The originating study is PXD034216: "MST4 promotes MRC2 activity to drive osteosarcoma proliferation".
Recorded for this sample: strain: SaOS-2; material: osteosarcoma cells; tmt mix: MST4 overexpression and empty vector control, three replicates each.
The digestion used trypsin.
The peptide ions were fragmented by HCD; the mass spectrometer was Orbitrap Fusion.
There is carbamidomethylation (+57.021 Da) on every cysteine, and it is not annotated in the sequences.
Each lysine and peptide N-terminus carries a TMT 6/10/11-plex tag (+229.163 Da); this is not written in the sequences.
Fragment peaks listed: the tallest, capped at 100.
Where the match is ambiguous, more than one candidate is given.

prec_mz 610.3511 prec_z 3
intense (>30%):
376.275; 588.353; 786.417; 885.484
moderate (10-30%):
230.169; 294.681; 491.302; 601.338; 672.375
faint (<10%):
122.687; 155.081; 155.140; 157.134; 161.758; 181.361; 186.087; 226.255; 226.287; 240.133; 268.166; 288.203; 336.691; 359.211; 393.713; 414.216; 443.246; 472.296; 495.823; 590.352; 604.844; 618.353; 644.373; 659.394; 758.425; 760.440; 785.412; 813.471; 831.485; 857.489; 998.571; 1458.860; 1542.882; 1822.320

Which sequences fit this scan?
ELEANVLATAPDK
ID confidence: firm

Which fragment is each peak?
internal AN (186.087), tag ion (230.169), y3++ (294.681), b1 (359.211), y1 (376.275), b2 (472.296), y2 (491.302), y3 (588.353), b3 (601.338), y4 (659.394), b4 (672.375), a5 (758.425), y5 (760.440), b5 (786.417), y6-H2O (813.471), a6 (857.489), b6 (885.484), b7 (998.571)

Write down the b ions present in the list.
b1, b2, b3, b4, b5, b6 and b7.